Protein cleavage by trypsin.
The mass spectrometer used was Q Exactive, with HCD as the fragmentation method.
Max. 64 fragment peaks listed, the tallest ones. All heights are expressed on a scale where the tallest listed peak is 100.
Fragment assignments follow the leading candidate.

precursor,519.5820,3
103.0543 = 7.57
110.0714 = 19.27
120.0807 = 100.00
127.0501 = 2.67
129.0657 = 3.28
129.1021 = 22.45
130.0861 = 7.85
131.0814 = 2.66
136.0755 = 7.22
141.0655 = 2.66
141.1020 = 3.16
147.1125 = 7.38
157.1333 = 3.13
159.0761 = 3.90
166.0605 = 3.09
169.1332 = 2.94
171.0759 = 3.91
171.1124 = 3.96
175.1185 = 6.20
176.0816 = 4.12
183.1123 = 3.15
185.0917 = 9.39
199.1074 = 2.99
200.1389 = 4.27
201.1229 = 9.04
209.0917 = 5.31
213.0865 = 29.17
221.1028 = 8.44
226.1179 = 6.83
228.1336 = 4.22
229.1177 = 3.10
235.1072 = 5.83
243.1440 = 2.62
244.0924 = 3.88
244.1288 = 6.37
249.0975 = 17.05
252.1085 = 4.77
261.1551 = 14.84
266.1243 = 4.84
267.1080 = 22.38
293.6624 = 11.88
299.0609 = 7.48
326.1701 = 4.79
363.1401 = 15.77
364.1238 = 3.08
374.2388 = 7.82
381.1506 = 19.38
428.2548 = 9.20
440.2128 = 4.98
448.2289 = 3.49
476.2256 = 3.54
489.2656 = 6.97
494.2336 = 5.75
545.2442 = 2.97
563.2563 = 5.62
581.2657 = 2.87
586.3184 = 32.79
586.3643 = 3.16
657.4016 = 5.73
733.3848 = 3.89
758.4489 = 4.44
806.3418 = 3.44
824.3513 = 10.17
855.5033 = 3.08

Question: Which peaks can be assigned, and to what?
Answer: {"147.11": "y1", "261.16": "y2", "131.08": "y2^2+", "374.24": "y3", "489.27": "y4", "586.32": "y5", "293.66": "y5^2+", "733.38": "y6", "267.11": "b2", "381.15": "b3", "494.23": "b4", "581.27": "b5", "824.35": "b8", "129.10": "y1-18", "130.09": "y1-17", "243.14": "y2-18", "244.13": "y2-17", "249.10": "b2-18", "363.14": "b3-18", "364.12": "b3-17", "476.23": "b4-18", "563.26": "b5-18", "806.34": "b8-18", "129.07": "internal AG", "141.07": "internal SA-18", "159.08": "internal SA", "183.11": "internal IS-18", "185.09": "internal PD-28", "200.14": "internal NI-28", "201.12": "internal IS", "213.09": "internal PD", "228.13": "internal NI", "229.12": "internal DI", "244.09": "internal AGD", "252.11": "internal HN", "326.17": "internal PDI", "440.21": "internal PDIN", "110.07": "H immonium", "120.08": "F immonium"}

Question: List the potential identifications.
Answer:
1) EHNISAGDFPDINK (prob. 0.99)